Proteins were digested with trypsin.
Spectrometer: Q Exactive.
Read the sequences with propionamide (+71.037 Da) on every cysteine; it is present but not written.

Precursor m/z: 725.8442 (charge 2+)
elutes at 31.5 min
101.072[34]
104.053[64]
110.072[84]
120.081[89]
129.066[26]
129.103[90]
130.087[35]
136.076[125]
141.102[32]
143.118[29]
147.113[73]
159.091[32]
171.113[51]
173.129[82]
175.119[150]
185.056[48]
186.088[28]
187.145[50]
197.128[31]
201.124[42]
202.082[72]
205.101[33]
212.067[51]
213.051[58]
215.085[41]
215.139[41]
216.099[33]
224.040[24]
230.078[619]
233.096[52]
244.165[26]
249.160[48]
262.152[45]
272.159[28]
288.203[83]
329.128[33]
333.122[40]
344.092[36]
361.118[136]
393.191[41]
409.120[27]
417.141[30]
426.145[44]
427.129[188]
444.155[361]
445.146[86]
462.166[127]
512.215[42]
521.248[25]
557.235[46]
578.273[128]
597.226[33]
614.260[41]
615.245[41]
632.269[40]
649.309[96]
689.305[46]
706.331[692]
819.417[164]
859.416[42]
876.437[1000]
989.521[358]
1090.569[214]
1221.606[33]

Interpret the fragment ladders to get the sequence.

Neutral precursor mass: 1449.674 Da, from m/z 725.8442 at charge 2+.

For the y series, read from the C-terminus and start from water plus a proton (19.018):
y1 175.119: +156.101 = R
y2 262.152: +87.033 = S
y3 393.191: +131.039 = M
y4 521.248: +128.057 = Q
y5 578.273: +57.025 = G
y6 649.309: +71.036 = A
y7 706.331: +57.022 = G
y8 819.417: +113.086 = L/I
y9 876.437: +57.020 = G
y10 989.521: +113.084 = L/I
y11 1090.569: +101.048 = T
y12 1221.606: +131.037 = M
Last y -> MH+ (whole peptide): 229.08 = perhaps D + N (order unknown)

b-ion series, N-terminus onward, starting at 1.007 (a proton):
b2 230.078: +229.071 = perhaps D + N (order unknown)
b3 361.118: +131.040 = M
b4 462.166: +101.048 = T
b6 632.269: +170.103 = perhaps A + V, or G + L/I (order unknown)

Combined: [229.071]MTLGLGAGQMSR. These steps give only the mass of each gap. Mass does not tell L from I, so L stands for either.

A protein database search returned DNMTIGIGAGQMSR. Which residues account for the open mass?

- DN: calculated 229.070, observed 229.071
The whole peptide comes to 1449.670 Da, against 1449.674 measured.

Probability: 99%
Annotated peaks: 175.119 -> y1, 262.152 -> y2, 393.191 -> y3, 521.248 -> y4, 578.273 -> y5, 649.309 -> y6, 706.331 -> y7, 819.417 -> y8, 876.437 -> y9, 989.521 -> y10, 1090.569 -> y11, 1221.606 -> y12, 230.078 -> b2, 361.118 -> b3, 462.166 -> b4, 632.269 -> b6, 689.305 -> y7-NH3, 859.416 -> y9-NH3, 212.067 -> b2-H2O, 213.051 -> b2-NH3, 344.092 -> b3-NH3, 444.155 -> b4-H2O, 557.235 -> b5-H2O, 614.260 -> b6-H2O, 615.245 -> b6-NH3, 202.082 -> a2, 333.122 -> a3, 129.066 -> internal GA, 143.118 -> internal IG-CO, 171.113 -> internal IG, 186.088 -> internal GQ, 187.145 -> internal TI-CO, 197.128 -> internal TI-H2O, 205.101 -> internal MT-CO, 215.085 -> internal MT-H2O, 215.139 -> internal TI, 233.096 -> internal MT, 272.159 -> internal TIG, 101.072 -> imm(Q), 104.053 -> imm(M)